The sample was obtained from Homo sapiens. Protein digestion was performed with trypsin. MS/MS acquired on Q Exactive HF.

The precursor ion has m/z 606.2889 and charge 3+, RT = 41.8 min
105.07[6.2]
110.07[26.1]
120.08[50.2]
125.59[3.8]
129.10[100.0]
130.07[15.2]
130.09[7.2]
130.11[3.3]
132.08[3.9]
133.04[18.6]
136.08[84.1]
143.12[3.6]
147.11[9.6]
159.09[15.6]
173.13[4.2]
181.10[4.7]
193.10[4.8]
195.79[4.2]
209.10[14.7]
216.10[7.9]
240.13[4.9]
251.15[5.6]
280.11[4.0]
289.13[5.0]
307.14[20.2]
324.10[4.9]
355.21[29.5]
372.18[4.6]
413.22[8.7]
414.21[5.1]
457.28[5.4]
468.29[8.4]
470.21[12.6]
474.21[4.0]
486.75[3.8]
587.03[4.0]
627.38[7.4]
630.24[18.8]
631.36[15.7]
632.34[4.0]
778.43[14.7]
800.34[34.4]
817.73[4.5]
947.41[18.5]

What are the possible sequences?
  KENKPSWFGLC(cam)YC(cam)K - high, 99%

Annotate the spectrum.
147.11 y1 | 307.14 y2 | 470.21 y3 | 630.24 y4 | 800.34 y6 | 947.41 y7 | 474.21 y7 2+ | 372.18 b3 | 129.10 y1-H2O | 130.09 y1-NH3 | 289.13 y2-H2O | 240.13 b2-H2O | 324.10 internal C(cam)Y | 120.08 immonium F | 133.04 immonium C(cam) | 136.08 immonium Y | 159.09 immonium W
Likely also present: KISQLGYSC(cam)FYIHAK, 3+, precursor 605.65. Ions: 355.21 y3 | 457.28 b4 | 468.29 y4 | 627.38 b6 | 631.36 y5 | 778.43 y6